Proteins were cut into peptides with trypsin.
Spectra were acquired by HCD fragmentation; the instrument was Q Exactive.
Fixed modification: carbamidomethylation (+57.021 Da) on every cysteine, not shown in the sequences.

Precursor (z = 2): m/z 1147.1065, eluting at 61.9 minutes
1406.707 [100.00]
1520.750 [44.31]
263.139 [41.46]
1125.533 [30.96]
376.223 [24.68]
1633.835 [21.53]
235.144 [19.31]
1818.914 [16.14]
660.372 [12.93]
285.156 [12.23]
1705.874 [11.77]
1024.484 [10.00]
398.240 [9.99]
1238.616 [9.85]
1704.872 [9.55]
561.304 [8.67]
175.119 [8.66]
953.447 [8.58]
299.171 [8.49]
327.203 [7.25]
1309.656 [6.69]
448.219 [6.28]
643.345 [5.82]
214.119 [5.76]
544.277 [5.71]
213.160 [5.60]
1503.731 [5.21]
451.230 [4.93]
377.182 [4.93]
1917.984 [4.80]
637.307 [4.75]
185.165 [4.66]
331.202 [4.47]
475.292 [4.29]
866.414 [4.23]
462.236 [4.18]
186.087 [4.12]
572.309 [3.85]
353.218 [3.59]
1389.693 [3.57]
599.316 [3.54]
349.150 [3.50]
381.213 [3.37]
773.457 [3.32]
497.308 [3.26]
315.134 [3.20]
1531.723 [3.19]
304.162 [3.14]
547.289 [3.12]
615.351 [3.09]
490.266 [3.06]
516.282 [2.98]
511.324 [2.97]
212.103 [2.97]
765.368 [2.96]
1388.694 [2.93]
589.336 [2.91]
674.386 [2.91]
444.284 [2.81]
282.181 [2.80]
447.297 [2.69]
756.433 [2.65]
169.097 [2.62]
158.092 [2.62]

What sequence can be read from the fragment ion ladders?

Precursor m/z 1147.1065 at 2+ works out to 2292.198 Da neutral mass.

y ladder, read from the C-terminal end, beginning with water plus a proton (19.018):
y1 175.119: +156.101 = R
y2 304.162: +129.043 = E
y3 451.230: +147.068 = F
y4 637.307: +186.077 = W
y5 765.368: +128.061 = Q
y6 866.414: +101.046 = T
y7 953.447: +87.033 = S
y8 1024.484: +71.037 = A
y9 1125.533: +101.049 = T
y10 1238.616: +113.083 = L/I
y11 1309.656: +71.040 = A
y12 1406.707: +97.051 = P
y13 1520.750: +114.043 = N
y14 1633.835: +113.085 = L/I
y15 1704.872: +71.037 = A
y16 1818.914: +114.042 = N
y17 1917.984: +99.070 = V
MH+ exceeds the last y ion by 375.22, corresponding to unidentified residues

b series | from N-terminus | start H+ (1.007):
b2 263.139: +262.132 = possibly V + Y
b3 376.223: +113.084 = L/I
b4 475.292: +99.069 = V
b5 589.336: +114.044 = N
b6 660.372: +71.036 = A
b7 773.457: +113.085 = L/I

Putting the steps together: <262.132>LVNALNPALTASTQWFER. This is not a full sequence. L stands for leucine or isoleucine, which have the same mass.

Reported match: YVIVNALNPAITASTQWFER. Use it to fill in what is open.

YV weighs 262.132, for the gap of 262.132.
Total: 2292.190 Da calculated, 2292.198 Da from the precursor.

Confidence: 99%
What each peak is: 158.092 y(1)-NH3, 169.097 int PA, 175.119 y(1), 185.165 int VI-CO, 186.087 int NA, 212.103 int NP, 213.160 int VI, 214.119 int VN, 235.144 a(2), 263.139 b(2), 282.181 int PAI, 285.156 int VNA, 299.171 int NAL, 304.162 y(2), 327.203 int IVN, 376.223 b(3), 398.240 int IVNA, 447.297 a(4), 451.230 y(3), 475.292 b(4), 572.309 b(5)-NH3, 589.336 b(5), 637.307 y(4), 643.345 b(6)-NH3, 660.372 b(6), 756.433 b(7)-NH3, 765.368 y(5), 773.457 b(7), 866.414 y(6), 953.447 y(7), 1024.484 y(8), 1125.533 y(9), 1238.616 y(10), 1309.656 y(11), 1388.694 y(12)-H2O, 1389.693 y(12)-H2O M+1, 1406.707 y(12), 1503.731 y(13)-NH3, 1520.750 y(13), 1633.835 y(14), 1704.872 y(15), 1705.874 y(15) M+1, 1818.914 y(16), 1917.984 y(17)